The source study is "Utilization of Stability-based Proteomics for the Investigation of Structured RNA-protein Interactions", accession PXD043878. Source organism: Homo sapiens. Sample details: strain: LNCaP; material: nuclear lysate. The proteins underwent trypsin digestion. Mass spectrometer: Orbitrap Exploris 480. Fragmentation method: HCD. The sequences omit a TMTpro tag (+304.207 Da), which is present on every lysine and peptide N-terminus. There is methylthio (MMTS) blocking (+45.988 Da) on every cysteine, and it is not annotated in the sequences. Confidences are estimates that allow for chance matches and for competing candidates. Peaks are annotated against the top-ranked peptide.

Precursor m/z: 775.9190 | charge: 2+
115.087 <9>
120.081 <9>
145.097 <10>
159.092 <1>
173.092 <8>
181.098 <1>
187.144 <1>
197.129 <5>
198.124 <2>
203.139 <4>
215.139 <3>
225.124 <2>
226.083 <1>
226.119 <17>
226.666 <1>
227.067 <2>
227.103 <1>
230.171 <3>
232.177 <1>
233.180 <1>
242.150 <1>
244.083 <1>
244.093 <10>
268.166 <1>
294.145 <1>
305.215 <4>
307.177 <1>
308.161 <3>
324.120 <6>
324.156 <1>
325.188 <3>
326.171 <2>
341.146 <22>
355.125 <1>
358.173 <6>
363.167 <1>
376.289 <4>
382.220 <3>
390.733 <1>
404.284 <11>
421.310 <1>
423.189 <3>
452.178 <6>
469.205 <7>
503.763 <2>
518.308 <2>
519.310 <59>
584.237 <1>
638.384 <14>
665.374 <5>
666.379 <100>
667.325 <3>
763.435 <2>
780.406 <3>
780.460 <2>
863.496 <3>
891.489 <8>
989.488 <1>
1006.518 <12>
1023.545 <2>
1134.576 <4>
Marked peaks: 120.081: imm F, 145.097: internal-TA-CO, 173.092: internal-TA, 187.144: internal-LT-CO, 197.129: internal-LT-H2O, 198.124: internal-PQ-CO, 203.139: y2, 215.139: internal-LT, 226.119: internal-PQ, 242.150: internal-QL, 244.093: internal-QD, 305.215: cleaved tag, 341.146: internal-PQD, 376.289: a1, 404.284: b1, 469.205: internal-PQDQ, 519.310: b2, 638.384: a3, 666.379: b3, 763.435: b4, 863.496: a5, 891.489: b5, 989.488: b6-NH3, 1006.518: b6, 1134.576: b7
Interpretation: VDFPQDQLTAL
Assignment confidence: very strong
Molecular formula: C64[13C]7H112N14[15N]2O22 | Calculated monoisotopic mass: 1549.8313 Da | Precursor error: -5.0 ppm | Matched intensity: 79% | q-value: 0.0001 | Termini: one end was not made by the enzyme